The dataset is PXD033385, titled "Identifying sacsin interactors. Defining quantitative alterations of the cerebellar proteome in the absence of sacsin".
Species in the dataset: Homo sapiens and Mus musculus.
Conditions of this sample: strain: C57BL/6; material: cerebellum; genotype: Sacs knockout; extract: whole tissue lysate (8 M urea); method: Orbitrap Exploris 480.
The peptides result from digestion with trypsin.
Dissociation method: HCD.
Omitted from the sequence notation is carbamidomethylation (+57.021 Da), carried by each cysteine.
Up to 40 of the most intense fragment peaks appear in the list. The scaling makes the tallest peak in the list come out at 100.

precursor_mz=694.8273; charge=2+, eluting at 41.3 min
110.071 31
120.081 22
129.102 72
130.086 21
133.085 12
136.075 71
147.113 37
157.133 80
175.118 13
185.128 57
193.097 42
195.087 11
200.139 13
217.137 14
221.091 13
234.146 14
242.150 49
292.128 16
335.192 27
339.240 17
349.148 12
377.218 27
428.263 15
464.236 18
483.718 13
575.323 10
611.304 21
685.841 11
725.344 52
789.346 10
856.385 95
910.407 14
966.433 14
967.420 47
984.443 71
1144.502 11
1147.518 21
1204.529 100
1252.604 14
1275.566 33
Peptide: LAGYQMNFETSK (99%)
Theoretical neutral mass: 1387.6442 Da
Error: -3.0 ppm
Share of listed intensity explained: 82%
Bond coverage: 11 of 11
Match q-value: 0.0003
From protein: Non-selective voltage-gated ion channel VDAC1 (Vdac1, Q60932)
Residues: 163-174
Neutral mass: 1387.640 Da
Specificity: one end was not made by the enzyme
Order not fixed by the main ion series: none
Peak identities: imm(F) 120.081, y1-18 129.102, y1-17 130.086, imm(Y) 136.075, y1 147.113, a2 157.133, b2 185.128, int GY-28 193.097, int GY 221.091, y2 234.146, b3 242.150, int YQ 292.128, y3 335.192, int GYQ 349.148, y4 464.236, y8-18^2+ 483.718, y5 611.304, y6 725.344, y7 856.385, y8-18 966.433, y8-17 967.420, y8 984.443, y9 1147.518, y10 1204.529, y11 1275.566